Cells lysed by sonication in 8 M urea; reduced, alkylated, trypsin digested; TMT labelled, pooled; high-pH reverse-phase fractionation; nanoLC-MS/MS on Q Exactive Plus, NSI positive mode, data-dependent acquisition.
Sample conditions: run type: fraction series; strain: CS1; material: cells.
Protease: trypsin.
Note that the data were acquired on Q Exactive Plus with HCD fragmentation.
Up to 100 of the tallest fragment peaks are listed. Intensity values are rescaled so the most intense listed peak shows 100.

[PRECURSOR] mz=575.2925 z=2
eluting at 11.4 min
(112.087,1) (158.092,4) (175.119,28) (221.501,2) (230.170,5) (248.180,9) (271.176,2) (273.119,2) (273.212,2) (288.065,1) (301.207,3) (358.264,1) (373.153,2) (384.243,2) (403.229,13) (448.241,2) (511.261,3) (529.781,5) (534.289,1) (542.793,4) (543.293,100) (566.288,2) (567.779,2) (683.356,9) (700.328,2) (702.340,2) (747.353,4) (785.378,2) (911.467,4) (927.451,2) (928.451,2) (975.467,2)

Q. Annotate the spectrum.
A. imm. R-NH3 112.087; y1-NH3 158.092; y1 175.119; intact tag 230.170; y2-NH3 273.119; a1 273.212; b1 301.207; b2-CH4SO 384.243; y3 403.229; b2 448.241; p-CH4SO++ 543.293; p-H2O++ 566.288; b5-CH4SO 683.356; y6 702.340; b5 747.353; y7-CH4SO 785.378; b7-CH4SO 911.467; b7 975.467

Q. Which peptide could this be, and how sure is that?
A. (tmt)-AM(ox)PSDIDR 99%